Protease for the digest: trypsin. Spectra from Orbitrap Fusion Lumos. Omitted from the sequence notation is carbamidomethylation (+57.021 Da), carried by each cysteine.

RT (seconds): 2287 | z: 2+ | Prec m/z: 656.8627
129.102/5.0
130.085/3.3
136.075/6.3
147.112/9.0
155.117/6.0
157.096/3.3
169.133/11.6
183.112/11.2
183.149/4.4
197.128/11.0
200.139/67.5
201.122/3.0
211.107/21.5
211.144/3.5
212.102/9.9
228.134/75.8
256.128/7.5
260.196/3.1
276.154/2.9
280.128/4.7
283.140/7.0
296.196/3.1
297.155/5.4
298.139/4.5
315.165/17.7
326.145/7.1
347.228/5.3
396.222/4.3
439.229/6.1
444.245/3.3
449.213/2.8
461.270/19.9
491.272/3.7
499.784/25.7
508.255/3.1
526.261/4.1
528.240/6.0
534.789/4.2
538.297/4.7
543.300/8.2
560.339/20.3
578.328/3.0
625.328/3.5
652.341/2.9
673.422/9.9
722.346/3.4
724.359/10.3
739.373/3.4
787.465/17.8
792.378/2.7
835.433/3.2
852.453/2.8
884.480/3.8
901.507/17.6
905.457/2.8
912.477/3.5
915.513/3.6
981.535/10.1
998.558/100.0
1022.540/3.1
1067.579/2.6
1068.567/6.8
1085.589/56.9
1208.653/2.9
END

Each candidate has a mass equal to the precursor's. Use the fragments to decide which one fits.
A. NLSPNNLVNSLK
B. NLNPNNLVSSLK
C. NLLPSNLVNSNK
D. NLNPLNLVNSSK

Result: A, NLSPNNLVNSLK. Matched b and y ions by option: 16 for A, 7 for B, 4 for C and 5 for D.

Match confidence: near certain, 99%
Ions assigned:
m/z 998.558: y9
m/z 228.134: b2
m/z 200.139: a2
m/z 1085.589: y10
m/z 499.784: y9^2
m/z 211.107: b2-NH3
m/z 560.339: y5
m/z 461.270: y4
m/z 787.465: y7
m/z 315.165: b3
m/z 901.507: y8
m/z 183.112: int. LS-H2O
m/z 981.535: y9-NH3
m/z 673.422: y6
m/z 212.102: int. PN
m/z 147.112: y1
m/z 543.300: y10^2
m/z 326.145: int. PNN
m/z 1068.567: y10-NH3
m/z 439.229: int. PNNL
m/z 297.155: b3-H2O
m/z 347.228: y3
m/z 129.102: y1-H2O
m/z 538.297: int. PNNLV
m/z 298.139: b3-NH3
m/z 534.789: y10-NH3^2
m/z 526.261: b5
m/z 884.480: y8-NH3
m/z 491.272: y9-NH3^2
m/z 444.245: y4-NH3
m/z 130.085: y1-NH3
m/z 835.433: b8-NH3
m/z 508.255: b5-H2O
m/z 260.196: y2
m/z 201.122: int. LS
m/z 652.341: int. PNNLVN
m/z 852.453: b8
m/z 1067.579: y10-H2O